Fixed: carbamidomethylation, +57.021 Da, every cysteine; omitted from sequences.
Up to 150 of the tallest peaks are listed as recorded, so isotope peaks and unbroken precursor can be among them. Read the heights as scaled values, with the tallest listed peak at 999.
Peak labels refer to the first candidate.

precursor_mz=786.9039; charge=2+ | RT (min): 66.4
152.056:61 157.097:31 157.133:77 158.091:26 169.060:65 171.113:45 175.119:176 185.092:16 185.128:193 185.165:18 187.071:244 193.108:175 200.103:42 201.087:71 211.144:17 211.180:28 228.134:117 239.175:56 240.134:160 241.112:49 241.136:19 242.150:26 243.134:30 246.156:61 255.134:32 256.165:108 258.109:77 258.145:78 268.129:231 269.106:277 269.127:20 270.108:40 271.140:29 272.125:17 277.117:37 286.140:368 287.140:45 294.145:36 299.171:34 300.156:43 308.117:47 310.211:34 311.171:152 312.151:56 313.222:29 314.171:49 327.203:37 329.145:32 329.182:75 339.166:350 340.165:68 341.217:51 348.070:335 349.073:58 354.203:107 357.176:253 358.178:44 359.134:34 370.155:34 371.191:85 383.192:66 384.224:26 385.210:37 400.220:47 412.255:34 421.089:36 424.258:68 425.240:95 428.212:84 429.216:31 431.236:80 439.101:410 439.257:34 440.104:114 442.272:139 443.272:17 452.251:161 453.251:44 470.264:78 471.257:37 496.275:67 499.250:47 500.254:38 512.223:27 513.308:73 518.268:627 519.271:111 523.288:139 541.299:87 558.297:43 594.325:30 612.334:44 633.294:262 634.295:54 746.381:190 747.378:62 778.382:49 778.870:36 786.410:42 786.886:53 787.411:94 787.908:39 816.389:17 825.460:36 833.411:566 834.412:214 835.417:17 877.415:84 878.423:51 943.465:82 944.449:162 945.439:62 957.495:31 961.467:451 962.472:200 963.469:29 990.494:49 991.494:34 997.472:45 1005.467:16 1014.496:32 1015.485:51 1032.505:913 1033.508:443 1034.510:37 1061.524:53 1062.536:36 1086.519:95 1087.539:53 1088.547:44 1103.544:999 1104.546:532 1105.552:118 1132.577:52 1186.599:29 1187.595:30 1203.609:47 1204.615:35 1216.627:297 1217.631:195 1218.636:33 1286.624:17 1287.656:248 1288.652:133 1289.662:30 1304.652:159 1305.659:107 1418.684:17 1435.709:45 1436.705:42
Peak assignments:
  157.097 GV internal
  157.133 AL-CO internal
  158.091 y1-NH3
  169.060 b2-H2O
  171.113 VA internal
  175.119 y1
  185.128 AL internal
  187.071 b2
  200.103 AQ internal
  228.134 GVA internal
  246.156 y2
  256.165 ALA internal
  258.145 a3
  268.129 b3-H2O
  271.140 AAQ internal
  286.140 b3
  287.140 b3 iso1
  327.203 ALAA internal
  329.182 a4
  339.166 b4-H2O
  341.217 GVAL internal
  357.176 b4
  358.178 b4 iso1
  384.224 LAAQ internal
  400.220 AQSI internal
  431.236 y4
  452.251 b5-H2O
  453.251 b5-H2O iso1
  470.264 b5
  518.268 y5
  519.271 y5 iso1
  523.288 b6-H2O
  541.299 b6
  594.325 b7-H2O
  612.334 b7
  633.294 y6
  634.295 y6 iso1
  746.381 y7
  747.378 y7 iso1
  778.382 precursor-NH3 2+
  816.389 y8-NH3
  833.411 y8
  834.412 y8 iso1
  835.417 y8 iso2
  943.465 y9-H2O
  944.449 y9-NH3
  961.467 y9
  962.472 y9 iso1
  963.469 y9 iso2
  1014.496 y10-H2O
  1015.485 y10-NH3
  1032.505 y10
  1033.508 y10 iso1
  1034.510 y10 iso2
  1086.519 y11-NH3
  1103.544 y11
  1104.546 y11 iso1
  1105.552 y11 iso2
  1216.627 y12
  1217.631 y12 iso1
  1218.636 y12 iso2
  1287.656 y13
  1288.652 y13 iso1
  1289.662 y13 iso2
Best hit: EGVALAAQSIDSGQAR
Reliability: 99%
Alternatives: none
Modified residues: none
Chemical formula: C64H109N21O25
Calculated mass: 1571.7903 Da
Backbone bonds with an ion: 13 of 15
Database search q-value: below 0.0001
From protein: Anthranilate phosphoribosyltransferase (trpD, Q5LRH8)
Protein's organism: Ruegeria pomeroyi
Precursor neutral mass: 1571.793 Da

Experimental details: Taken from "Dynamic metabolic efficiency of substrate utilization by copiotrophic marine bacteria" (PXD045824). Species listed for the study: Alteromonas macleodii and Ruegeria pomeroyi DSS-3. Sample details: strain: DSS-3; material: cells; medium: glucose + acetate. Cleaved with trypsin. Tandem mass spectra were obtained on Orbitrap Fusion.